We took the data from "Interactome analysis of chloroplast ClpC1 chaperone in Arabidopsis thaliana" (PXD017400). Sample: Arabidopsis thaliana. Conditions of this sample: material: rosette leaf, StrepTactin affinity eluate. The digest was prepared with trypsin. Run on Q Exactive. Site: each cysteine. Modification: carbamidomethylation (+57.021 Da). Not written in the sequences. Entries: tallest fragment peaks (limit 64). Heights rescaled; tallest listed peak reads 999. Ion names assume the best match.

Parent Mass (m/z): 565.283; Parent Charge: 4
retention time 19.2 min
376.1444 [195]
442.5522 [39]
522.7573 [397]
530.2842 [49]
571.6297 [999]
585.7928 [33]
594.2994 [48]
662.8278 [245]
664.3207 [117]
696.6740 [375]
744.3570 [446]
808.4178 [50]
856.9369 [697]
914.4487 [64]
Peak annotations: 594.2994 [y9^2]; 662.8278 [y10^2]; 744.3570 [y11^2]; 808.4178 [y12^2]; 856.9369 [y13^2]; 571.6297 [y13^3]; 914.4487 [y14^2]; 664.3207 [y15^3]; 696.6740 [y16^3]; 522.7573 [y16^4]; 585.7928 [y9-NH3^2]
Best match: AVPYDPKYHEEWIRNNAR
Chance of being right: 90%
Other contenders: none found
Modifications: none; Molecular formula: C102H148N30O29; Calculated mass: 2257.1028 Da; Matched intensity: 92%; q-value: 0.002; Measured neutral mass: 2257.103 Da; Residues the ladder does not order: A1-V2, E10-R18